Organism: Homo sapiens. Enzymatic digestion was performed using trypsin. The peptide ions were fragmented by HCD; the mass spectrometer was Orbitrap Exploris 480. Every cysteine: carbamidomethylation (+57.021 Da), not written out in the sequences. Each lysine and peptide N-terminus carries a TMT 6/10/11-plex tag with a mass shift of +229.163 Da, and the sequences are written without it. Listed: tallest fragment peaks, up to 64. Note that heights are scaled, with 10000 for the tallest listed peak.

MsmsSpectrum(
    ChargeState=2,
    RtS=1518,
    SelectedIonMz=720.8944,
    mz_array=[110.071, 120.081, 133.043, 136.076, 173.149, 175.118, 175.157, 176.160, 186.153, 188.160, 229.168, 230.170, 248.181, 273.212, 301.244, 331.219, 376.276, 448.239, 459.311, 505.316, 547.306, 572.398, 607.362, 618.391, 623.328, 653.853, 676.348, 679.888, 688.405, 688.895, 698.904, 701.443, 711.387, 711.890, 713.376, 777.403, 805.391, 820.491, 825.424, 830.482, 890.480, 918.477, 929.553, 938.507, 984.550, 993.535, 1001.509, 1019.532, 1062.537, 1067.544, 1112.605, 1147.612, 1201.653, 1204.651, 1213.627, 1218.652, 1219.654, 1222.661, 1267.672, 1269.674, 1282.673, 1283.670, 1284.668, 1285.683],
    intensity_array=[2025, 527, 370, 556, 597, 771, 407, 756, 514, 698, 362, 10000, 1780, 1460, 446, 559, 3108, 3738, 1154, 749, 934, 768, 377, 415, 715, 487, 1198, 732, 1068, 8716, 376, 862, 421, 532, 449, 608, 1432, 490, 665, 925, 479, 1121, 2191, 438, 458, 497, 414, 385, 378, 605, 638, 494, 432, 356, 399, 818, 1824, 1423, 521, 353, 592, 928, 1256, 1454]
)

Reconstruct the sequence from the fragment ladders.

For the precursor at m/z 720.8944 in charge state 2+, the neutral mass is 1439.774 Da.

We read the b series from the N-terminus, starting from a proton (1.007):
b ion 448.239: +447.232 = a gap that could be A + M(+15.99), or M + S, after taking off the terminal +229.16
b ion 547.306: +99.067 = V
b ion 676.348: +129.042 = E
b ion 805.391: +129.043 = E
b ion 918.477: +113.086 = L/I
Mass difference, last b ion to MH+ minus H2O: 504.29 = a gap that could be K(+229.16) + M(+15.99)

From these steps alone: <447.232>VEEL<504.29>. L is written for L/I.

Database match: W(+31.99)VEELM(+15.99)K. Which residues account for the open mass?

The gap of 447.232 is (+229.16)-W(+31.99), calculated 447.232.
The gap of 504.29 is M(+15.99)K(+229.16), calculated 504.293.
The peptide's calculated mass is 1439.774 Da.

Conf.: 0.90
Peak annotations:
y1: 376.276
y6: 993.535
b1: 448.239
b2: 547.306
b3: 676.348
b4: 805.391
b5: 918.477
y2-CH4SO: 459.311
y3-CH4SO: 572.398
y4-CH4SO: 701.443
y5-CH4SO: 830.482
y6-CH4SO: 929.553
b6-CH4SO: 1001.509
a5: 890.480
p-CH4SO^2+: 688.895
p-H2O^2+: 711.890
tag ion: 230.170